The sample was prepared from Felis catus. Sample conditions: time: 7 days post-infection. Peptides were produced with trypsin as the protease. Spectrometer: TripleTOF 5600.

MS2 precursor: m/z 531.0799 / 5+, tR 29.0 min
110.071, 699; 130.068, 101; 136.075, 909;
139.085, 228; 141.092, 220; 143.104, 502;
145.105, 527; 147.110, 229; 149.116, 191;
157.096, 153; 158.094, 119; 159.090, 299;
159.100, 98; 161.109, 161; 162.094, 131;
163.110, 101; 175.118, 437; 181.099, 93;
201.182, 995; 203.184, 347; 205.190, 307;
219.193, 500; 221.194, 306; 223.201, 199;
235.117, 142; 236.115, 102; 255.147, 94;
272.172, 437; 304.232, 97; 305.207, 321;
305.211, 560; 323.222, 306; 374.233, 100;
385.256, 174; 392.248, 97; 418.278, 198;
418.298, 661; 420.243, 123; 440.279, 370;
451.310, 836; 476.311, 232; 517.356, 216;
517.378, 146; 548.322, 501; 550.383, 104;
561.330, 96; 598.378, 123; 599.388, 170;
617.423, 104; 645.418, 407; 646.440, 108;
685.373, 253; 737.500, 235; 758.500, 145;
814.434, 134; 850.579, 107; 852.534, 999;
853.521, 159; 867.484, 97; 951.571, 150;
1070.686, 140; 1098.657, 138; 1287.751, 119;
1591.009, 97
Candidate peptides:
1. (itraq8)-K(itraq8)DVFFYQADDEHYIPR (confidence 99%)
Elemental formula: C109[13C]14H179N29[15N]2O34; Calculated mass: 2650.3641 Da; Matched intensity: 35%; Cleavages seen: 10 of 15; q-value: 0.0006; From protein: Tubulin gamma chain (LOC101099090, M3WFJ4); Location: 48-63; Residues whose order the peaks leave open: F5-D10
Fragment ions: 110.071 -> imm H; 136.075 -> imm Y; 158.094 -> y1-NH3; 175.118 -> y1; 255.147 -> y2-NH3; 272.172 -> y2; 305.211 -> tag ion; 385.256 -> y3; 476.311 -> b3++; 548.322 -> y4; 685.373 -> y5; 737.500 -> b1; 814.434 -> y6; 852.534 -> b2; 1070.686 -> a4; 1098.657 -> b4